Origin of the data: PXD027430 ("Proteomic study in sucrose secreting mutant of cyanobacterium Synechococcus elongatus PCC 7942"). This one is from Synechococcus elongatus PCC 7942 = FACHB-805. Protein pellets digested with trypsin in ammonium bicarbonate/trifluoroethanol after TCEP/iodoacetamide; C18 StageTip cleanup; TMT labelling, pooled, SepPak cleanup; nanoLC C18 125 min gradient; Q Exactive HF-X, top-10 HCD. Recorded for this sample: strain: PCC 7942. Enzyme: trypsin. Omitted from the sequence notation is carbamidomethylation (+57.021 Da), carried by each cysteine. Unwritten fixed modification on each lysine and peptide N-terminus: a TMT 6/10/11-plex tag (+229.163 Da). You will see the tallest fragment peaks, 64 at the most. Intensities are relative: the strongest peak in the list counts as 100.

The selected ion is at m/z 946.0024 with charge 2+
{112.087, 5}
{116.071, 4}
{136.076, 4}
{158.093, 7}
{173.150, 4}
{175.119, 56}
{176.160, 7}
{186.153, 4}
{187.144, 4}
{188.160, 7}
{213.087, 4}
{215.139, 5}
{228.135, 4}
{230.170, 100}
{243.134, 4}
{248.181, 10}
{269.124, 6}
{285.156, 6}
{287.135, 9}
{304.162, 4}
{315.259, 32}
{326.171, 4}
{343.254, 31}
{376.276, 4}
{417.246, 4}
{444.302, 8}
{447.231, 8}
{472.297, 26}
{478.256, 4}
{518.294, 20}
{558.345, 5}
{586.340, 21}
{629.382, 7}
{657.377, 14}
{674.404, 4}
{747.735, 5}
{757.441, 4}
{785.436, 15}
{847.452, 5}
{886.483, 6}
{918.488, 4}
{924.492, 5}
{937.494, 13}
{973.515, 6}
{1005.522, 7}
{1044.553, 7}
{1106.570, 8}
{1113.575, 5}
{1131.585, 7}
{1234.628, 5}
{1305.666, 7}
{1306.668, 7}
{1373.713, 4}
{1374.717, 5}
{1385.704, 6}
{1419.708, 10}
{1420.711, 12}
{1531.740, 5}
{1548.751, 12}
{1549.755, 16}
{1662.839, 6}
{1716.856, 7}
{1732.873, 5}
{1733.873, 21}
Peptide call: IENAQTSASLETLER
Match confidence: very strong, 99%
Not ruled out: none in contention
PTMs: only the fixed ones | Chemical formula: C76[13C]4H136N21[15N]O30 | Calculated mass: 1889.9897 Da | Precursor mass error: +0.3 ppm | Protein match: Transcriptional regulator, XRE family with cupin sensor domain (Synpcc7942_2038, Q31LK1) | Protein positions: 57-71 | Taxon: Synechococcus elongatus
Peak labels: y1 = 175.12 | y2 = 304.16 | y3 = 417.25 | y4 = 518.29 | y7 = 847.45 | y8 = 918.49 | y9 = 1005.52 | y10 = 1106.57 | y11 = 1234.63 | y12 = 1305.67 | y13 = 1419.71 | y14 = 1548.75 | b1 = 343.25 | b2 = 472.30 | b3 = 586.34 | b4 = 657.38 | b5 = 785.44 | b6 = 886.48 | b7 = 973.52 | b8 = 1044.55 | b9 = 1131.59 | b11 = 1373.71 | y1-NH3 = 158.09 | y2-NH3 = 287.14 | b9-H2O = 1113.58 | a1 = 315.26 | a2 = 444.30 | a3 = 558.35 | a4 = 629.38 | a5 = 757.44 | p-NH3++ = 937.49 | int. TL-CO = 187.14 | int. TL = 215.14 | int. LE = 243.13 | imm(R-NH3) = 112.09 | whole tag = 230.17 | y12 13C = 1306.67 | b11 13C = 1374.72 | y13 13C = 1420.71 | y14 13C = 1549.76